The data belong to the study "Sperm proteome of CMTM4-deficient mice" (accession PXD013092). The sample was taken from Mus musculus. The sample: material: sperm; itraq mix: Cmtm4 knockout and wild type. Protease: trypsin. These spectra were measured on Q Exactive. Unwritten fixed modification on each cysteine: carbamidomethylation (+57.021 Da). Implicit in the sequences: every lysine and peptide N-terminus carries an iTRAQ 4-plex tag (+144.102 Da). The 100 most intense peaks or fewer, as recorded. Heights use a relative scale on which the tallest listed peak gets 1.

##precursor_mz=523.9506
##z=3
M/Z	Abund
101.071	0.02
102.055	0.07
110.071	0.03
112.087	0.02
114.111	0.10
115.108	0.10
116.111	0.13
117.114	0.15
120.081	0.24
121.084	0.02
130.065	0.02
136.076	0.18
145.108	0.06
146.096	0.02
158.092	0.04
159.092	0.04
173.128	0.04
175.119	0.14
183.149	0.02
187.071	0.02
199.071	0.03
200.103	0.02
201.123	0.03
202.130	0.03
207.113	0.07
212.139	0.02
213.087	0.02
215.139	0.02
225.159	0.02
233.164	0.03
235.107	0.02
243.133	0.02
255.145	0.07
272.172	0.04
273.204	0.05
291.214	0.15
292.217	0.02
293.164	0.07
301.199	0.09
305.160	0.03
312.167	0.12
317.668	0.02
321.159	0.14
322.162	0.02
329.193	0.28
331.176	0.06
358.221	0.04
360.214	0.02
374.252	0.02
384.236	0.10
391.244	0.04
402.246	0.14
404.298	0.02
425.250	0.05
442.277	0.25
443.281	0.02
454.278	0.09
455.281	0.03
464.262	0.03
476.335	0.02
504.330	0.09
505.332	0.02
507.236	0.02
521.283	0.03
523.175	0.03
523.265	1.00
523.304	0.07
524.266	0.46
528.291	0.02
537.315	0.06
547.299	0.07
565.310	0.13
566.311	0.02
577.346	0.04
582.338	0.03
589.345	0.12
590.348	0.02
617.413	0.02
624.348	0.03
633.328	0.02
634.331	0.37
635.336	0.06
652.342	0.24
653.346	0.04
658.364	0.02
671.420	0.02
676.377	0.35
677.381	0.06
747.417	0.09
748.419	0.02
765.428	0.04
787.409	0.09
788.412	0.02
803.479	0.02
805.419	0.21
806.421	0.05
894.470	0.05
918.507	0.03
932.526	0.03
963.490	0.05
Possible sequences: {"GVTYSLESFLGPR": 0.99}
Mods: only the fixed ones
Formula: C69[13C]3H112N17[15N]O21
Explained intensity: 62%
Bond coverage: 12 of 12
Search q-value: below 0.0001
Residues whose order the peaks leave open: none
Peak labels:
ion	m/z
Imm-E	102.055
Imm-R-NH3	112.087
reporter	114.111
reporter	115.108
reporter	116.111
reporter	117.114
Imm-F	120.081
Imm-F 13C	121.084
Imm-Y	136.076
cleaved tag	145.108
y(1)-NH3	158.092
internal VT-CO	173.128
y(1)	175.119
internal VT	201.123
b(1)	202.130
internal SF-CO	207.113
internal LE-CO	215.139
internal SF	235.107
internal LE	243.133
y(2)-NH3	255.145
y(2)	272.172
a(2)	273.204
b(2)	301.199
y(3)-NH3	312.167
y(3)	329.193
a(3)	374.252
b(3)-H2O	384.236
b(3)	402.246
y(4)-NH3	425.250
y(4)	442.277
y(4) 13C	443.281
a(4)	537.315
b(4)-H2O	547.299
b(4)	565.310
b(4) 13C	566.311
y(5)	589.345
y(5) 13C	590.348
a(5)	624.348
b(5)-H2O	634.331
b(5)-H2O 13C	635.336
b(5)	652.342
b(5) 13C	653.346
y(6)-H2O	658.364
y(6)	676.377
y(6) 13C	677.381
b(6)-H2O	747.417
b(6)-H2O 13C	748.419
b(6)	765.428
y(7)-H2O	787.409
y(7)-H2O 13C	788.412
y(7)	805.419
y(7) 13C	806.421
b(7)	894.470
y(8)	918.507
b(8)-H2O	963.490